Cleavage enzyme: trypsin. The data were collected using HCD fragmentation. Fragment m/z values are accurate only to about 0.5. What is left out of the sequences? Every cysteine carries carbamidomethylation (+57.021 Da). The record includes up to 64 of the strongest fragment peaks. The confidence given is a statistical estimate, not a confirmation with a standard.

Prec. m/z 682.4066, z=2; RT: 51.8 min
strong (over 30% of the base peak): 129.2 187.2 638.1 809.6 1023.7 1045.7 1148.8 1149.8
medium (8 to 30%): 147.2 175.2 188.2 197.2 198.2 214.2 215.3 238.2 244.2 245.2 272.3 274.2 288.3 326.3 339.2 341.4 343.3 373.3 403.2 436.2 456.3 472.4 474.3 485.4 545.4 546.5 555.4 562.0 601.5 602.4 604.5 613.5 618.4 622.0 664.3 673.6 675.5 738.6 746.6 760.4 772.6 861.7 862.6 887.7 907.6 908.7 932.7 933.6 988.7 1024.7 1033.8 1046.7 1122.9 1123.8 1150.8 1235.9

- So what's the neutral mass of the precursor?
  1362.799 Da, found by subtracting 1.00728 from the m/z and multiplying the difference by 2.

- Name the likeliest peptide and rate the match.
  KLVDVAHEVVVR
Confidence: 0.99

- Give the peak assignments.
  [(175.2, "y1"), (274.2, "y2"), (373.3, "y3"), (472.4, "y4"), (601.5, "y5"), (738.6, "y6"), (809.6, "y7"), (908.7, "y8"), (1023.7, "y9"), (1122.9, "y10"), (562.0, "y10^2+"), (1235.9, "y11"), (341.4, "b3"), (456.3, "b4"), (555.4, "b5"), (746.6, "b7-NH3"), (214.2, "a2"), (673.6, "p-H2O^2+"), (1024.7, "y9 13C"), (1123.8, "y10 13C")]